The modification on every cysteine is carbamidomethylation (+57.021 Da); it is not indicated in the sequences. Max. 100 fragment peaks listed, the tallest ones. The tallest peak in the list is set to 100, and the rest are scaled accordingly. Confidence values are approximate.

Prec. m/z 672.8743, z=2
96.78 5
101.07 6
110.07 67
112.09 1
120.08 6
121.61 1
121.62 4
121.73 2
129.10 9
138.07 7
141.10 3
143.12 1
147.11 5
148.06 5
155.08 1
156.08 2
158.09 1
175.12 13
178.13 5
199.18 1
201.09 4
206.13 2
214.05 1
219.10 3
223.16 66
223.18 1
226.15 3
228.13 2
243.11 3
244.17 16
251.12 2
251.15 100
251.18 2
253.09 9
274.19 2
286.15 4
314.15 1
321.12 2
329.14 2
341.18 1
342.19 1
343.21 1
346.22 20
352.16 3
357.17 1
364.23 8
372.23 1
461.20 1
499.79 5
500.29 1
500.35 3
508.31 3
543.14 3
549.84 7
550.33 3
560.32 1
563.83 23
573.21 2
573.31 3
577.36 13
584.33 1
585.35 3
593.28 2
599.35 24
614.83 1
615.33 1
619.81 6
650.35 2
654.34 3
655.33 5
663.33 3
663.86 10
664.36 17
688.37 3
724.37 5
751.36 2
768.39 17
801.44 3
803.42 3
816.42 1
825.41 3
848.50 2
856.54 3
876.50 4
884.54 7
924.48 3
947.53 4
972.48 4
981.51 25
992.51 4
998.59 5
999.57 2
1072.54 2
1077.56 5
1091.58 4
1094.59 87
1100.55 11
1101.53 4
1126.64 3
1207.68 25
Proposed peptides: {"HLLGRPPINQAE": "99%"}
Modifications: none
Calculated monoisotopic mass: 1343.7310 Da
Intensity explained: 70%
Precursor neutral mass: 1343.734 Da
Peptide ends: one end was not made by the enzyme
Residues whose order the peaks leave open: P6-I8
Ions assigned:
101.07 → immonium Q
110.07 → immonium H
112.09 → immonium R-NH3
148.06 → y1+
201.09 → y2-H2O+
219.10 → y2+
223.16 → a2+
228.13 → internal IN
243.11 → internal NQ
251.15 → b2+
314.15 → internal NQA
329.14 → y3-H2O+
346.22 → b3-H2O+
364.23 → b3+
461.20 → y4+
499.79 → b9++
560.32 → b5-NH3+
563.83 → b10++
577.36 → b5+
599.35 → b11++
663.86 → p-H2O++
664.36 → p-NH3++
751.36 → y7-NH3+
768.39 → y7+
884.54 → b8+
924.48 → y8+
981.51 → y9+
998.59 → b9+
1077.56 → y10-NH3+
1094.59 → y10+
1126.64 → b10+
1207.68 → y11+

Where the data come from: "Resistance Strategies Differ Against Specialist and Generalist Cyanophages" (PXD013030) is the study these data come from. Recorded for this sample: organism: Synechococcus; treatment: cyanophage infection. The protease here was trypsin. Data were collected with HCD fragmentation on Q Exactive.